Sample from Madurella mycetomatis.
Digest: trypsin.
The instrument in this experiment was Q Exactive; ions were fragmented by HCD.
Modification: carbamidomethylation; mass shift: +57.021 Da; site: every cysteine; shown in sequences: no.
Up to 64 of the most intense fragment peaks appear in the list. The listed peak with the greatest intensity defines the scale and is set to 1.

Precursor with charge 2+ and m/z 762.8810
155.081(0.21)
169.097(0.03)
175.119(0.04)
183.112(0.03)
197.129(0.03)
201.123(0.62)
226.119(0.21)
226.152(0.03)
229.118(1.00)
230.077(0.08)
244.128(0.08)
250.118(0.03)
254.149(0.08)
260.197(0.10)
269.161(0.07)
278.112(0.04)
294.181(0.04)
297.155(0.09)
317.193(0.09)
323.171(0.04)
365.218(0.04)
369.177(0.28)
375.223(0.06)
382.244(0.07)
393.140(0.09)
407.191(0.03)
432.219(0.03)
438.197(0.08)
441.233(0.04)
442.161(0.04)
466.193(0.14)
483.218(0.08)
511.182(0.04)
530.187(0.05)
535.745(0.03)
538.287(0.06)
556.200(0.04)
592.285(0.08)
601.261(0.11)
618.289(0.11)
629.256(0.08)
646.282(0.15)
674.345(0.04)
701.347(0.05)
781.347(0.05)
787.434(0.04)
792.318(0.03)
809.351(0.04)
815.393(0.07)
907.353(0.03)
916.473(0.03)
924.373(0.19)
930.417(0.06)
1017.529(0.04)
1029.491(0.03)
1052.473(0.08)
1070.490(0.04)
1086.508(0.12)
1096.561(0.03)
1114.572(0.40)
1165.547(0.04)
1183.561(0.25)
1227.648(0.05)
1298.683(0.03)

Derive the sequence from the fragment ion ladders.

The precursor ion (m/z 762.8810, charge 2+) has a neutral mass of 1523.747 Da.

y ions read from the C-terminal end; the starting point is water plus a proton (19.018):
y2 260.197: +241.179 = a gap, perhaps K + L/I
y3 375.223: +115.026 = D
y4 538.287: +163.064 = Y
y5 701.347: +163.060 = Y
y6 815.393: +114.046 = N
y7 930.417: +115.024 = D
y8 1029.491: +99.074 = V
y9 1086.508: +57.017 = G
y10 1183.561: +97.053 = P
Last y ion to MH+: 341.19 = an unresolved gap

The steps fix <gap 341.19>PGVDNYYD<gap 241.179>, where a mass stands for residues that they leave open.

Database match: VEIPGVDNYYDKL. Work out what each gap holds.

VEI weighs 341.195, for the gap of 341.19.
KL weighs 241.179, for the gap of 241.179.
Its calculated mass is 1523.751 Da, and the precursor gives 1523.747.

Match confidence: 99%
Fragment assignments:
a2 201.12
b2 229.12
int(PGV) 254.15
y2 260.20
int(PGVD) 369.18
y3 375.22
int(DNY) 393.14
int(YDK) 407.19
int(YYD) 442.16
int(PGVDN) 483.22
y4 538.29
int(DNYY) 556.20
y10++ 592.29
int(PGVDNY) 646.28
y5 701.35
y6 815.39
y7 930.42
y8 1029.49
y9 1086.51
y10-H2O 1165.55
y10 1183.56